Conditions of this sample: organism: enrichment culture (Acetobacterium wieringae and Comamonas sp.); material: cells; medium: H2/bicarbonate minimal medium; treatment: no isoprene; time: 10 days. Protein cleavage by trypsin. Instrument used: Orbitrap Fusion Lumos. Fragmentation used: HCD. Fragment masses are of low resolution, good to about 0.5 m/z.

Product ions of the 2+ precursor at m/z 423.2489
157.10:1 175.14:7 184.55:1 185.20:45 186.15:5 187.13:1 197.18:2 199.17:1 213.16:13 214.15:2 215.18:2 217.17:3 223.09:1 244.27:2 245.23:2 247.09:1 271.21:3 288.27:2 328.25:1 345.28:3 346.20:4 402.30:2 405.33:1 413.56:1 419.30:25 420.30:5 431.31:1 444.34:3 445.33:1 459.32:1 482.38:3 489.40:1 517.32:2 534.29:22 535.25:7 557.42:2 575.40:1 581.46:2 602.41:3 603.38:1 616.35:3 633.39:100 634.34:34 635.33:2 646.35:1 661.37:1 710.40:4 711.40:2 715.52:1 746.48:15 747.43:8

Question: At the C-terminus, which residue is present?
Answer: R = arginine.

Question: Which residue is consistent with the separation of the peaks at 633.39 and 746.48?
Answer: The gap is 113.09, which matches leucine or isoleucine (L/I), residue mass 113.08.

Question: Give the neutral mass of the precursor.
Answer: Neutral mass = 2 × (m/z − 1.00728) = 844.483 Da.

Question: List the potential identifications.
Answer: VIVDMIR
Certainty: near certain

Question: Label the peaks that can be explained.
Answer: y(1) = 175.14, a(2) = 185.20, b(2) = 213.16, y(2)-NH3 = 271.21, y(3)-NH3 = 402.30, y(3) = 419.30, y(3)+i = 420.30, y(4) = 534.29, y(4)+i = 535.25, y(5)-NH3 = 616.35, y(5) = 633.39, y(5)+i = 634.34, y(6) = 746.48, y(6)+i = 747.43

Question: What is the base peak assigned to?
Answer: m/z 633.39 is identified as y(5), representing the last 5 residues (VDMIR), charge 1+.

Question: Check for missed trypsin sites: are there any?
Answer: No, none.